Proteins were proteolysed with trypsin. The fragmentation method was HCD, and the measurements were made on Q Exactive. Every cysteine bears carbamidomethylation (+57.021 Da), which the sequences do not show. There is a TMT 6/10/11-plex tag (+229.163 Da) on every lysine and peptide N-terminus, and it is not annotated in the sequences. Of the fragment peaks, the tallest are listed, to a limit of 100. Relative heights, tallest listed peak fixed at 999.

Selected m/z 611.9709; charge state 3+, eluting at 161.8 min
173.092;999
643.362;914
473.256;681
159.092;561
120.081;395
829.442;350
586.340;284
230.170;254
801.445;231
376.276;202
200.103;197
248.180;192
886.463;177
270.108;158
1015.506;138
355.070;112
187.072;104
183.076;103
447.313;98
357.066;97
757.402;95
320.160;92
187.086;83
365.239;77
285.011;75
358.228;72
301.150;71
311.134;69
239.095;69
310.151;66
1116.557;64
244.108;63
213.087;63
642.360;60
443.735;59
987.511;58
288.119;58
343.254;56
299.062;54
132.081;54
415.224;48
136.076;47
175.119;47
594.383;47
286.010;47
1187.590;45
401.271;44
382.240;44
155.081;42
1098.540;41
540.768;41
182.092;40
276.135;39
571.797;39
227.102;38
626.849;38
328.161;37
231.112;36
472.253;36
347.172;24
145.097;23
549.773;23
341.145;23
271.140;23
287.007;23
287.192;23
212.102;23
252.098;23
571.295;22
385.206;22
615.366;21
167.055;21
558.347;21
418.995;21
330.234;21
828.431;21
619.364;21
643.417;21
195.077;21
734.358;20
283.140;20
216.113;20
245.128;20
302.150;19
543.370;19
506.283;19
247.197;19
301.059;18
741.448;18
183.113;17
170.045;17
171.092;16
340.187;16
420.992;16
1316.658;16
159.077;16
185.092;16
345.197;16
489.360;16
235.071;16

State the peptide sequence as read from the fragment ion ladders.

The 3+ precursor ion, m/z 611.9709, has neutral mass 1832.891 Da.

b ions: N-terminus first, starting mass one proton (1.007):
b1 287.192: +286.185 = G with the terminal +229.16
b2 358.228: +71.036 = A
b3 473.256: +115.028 = D
b4 586.340: +113.084 = L/I
b5 643.362: +57.022 = G
b6 829.442: +186.080 = W
b7 886.463: +57.021 = G
b8 1015.506: +129.043 = E
b9 1116.557: +101.051 = T
b10 1187.590: +71.033 = A
Going from the last b ion to the whole peptide (MH+ minus water): 628.30 = a gap, left open

Together the steps give GADLGWGETA{628.30}, with each open stretch written as its mass. L is written for L/I.

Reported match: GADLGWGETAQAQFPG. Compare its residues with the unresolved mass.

The gap of 628.30 is QAQFPG, calculated 628.297.
Total: 1832.890 Da calculated, 1832.891 Da from the precursor.

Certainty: 0.99
Annotation: 120.081 Imm-F; 155.081 y2-H2O; 159.077 AD-CO internal; 159.092 Imm-W; 173.092 y2; 187.072 AD internal; 200.103 AQ internal; 216.113 GW-CO internal; 230.170 whole tag; 244.108 GW internal; 245.128 FP internal; 270.108 GET-H2O internal; 271.140 AQA internal; 276.135 QF internal; 283.140 TAQ-H2O internal; 287.192 b1; 288.119 GET internal; 301.150 TAQ internal; 302.150 y3-H2O; 320.160 y3; 328.161 QAQ internal; 330.234 a2; 347.172 AQF internal; 358.228 b2; 473.256 b3; 558.347 a4; 586.340 b4; 615.366 a5; 643.362 b5; 801.445 a6; 829.442 b6; 886.463 b7; 987.511 a8; 1015.506 b8; 1098.540 b9-H2O; 1116.557 b9; 1187.590 b10